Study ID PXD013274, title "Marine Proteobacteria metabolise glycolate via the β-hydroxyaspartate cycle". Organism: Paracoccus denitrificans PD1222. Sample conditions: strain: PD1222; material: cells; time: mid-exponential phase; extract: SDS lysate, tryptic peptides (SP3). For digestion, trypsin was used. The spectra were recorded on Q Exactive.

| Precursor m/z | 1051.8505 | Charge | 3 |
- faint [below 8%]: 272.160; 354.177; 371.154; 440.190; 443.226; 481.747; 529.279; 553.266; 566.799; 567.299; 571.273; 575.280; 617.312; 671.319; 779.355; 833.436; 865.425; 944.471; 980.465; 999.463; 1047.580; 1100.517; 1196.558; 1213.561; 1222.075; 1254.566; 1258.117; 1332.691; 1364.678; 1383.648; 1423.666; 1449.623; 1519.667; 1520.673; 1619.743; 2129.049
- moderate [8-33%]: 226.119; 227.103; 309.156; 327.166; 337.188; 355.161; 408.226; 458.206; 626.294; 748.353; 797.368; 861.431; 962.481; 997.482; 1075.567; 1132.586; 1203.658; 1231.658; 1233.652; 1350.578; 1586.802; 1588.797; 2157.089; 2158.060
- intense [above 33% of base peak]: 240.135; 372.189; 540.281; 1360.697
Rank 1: RLSEMMITLGVEPEPSEGSLPQTMPAPAAN
Reliability: 99%
Also possible: none found
PTMs: none; Error: +3.3 ppm; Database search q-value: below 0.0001; Taxon: Paracoccus denitrificans
Fragment assignments: 226.119 (int. PQ), 227.103 (int. EP), 240.135 (int. APA), 272.160 (int. TLG), 309.156 (b5^2), 327.166 (int. PQT), 337.188 (int. PAPA), 354.177 (y4-H2O), 355.161 (y4-NH3), 371.154 (int. PSEG), 372.189 (y4), 408.226 (int. PAPAA), 443.226 (y5), 458.206 (int. PQTM), 481.747 (b8^2), 529.279 (b9-H2O^2), 540.281 (y6), 566.799 (b10^2), 571.273 (int. PSEGSL), 617.312 (b5), 626.294 (int. PQTMPA), 671.319 (y7), 748.353 (b6), 833.436 (b15-H2O^2), 861.431 (b7), 944.471 (b8-H2O), 962.481 (b8), 980.465 (y10-NH3), 997.482 (y10), 1075.567 (b9), 1132.586 (b10), 1203.658 (a11), 1231.658 (b11), 1360.697 (b12), 1383.648 (y14), 1586.802 (b14), 2157.089 (b20)